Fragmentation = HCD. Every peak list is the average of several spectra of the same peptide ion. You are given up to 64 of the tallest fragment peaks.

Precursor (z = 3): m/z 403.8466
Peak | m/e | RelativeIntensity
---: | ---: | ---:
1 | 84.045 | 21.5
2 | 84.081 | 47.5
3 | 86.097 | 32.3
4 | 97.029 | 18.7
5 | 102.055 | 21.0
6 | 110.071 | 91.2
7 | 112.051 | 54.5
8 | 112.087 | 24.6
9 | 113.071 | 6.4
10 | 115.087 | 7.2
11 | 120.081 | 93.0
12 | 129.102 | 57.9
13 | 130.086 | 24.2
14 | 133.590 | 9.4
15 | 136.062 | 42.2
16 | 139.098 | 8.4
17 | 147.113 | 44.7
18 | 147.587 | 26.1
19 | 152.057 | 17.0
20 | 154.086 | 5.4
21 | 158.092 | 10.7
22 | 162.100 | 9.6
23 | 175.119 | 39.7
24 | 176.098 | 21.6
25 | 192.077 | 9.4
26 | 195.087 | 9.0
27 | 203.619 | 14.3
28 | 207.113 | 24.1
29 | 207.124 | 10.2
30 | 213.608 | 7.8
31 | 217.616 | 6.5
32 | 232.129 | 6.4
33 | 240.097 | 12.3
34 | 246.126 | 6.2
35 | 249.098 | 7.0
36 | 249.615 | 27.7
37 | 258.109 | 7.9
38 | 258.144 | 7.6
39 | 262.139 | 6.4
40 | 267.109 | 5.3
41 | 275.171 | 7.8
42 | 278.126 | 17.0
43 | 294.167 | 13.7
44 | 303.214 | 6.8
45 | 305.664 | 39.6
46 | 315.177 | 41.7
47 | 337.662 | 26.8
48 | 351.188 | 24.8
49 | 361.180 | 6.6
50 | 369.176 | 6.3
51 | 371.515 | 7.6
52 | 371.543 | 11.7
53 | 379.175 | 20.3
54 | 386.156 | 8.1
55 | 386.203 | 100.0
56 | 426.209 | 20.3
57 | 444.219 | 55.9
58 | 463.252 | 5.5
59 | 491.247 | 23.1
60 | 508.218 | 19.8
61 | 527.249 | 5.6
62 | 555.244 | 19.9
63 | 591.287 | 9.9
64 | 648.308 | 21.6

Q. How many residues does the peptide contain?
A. It contains 10 residues.

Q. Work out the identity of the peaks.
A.
y1 +R 175.119
y3 +GM(ox) 379.175
y4 +E 508.218
b2 +RH 294.167
b2^2+ 147.587
b3 +G 351.188
b3^2+ 176.098
b4^2+ +M(ox) 249.615
b5 +G 555.244
b5^2+ 278.126
y1-17 158.092
y3-64 315.177
y4-64 444.219
y5-64 591.287
y6-64 648.308
b5-64 491.247
a5 527.249
imm. E-18 84.045
imm. E 102.055
imm. H 110.071
imm. R-17 112.087
imm. F 120.081

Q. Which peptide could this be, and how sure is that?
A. RHGM(ox)GFEGM(ox)R
Match confidence: 0.99
Could also be: -

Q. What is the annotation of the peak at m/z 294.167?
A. What appears at m/z 294.167 is b2, namely the first 2 residues (RH), charge 1+.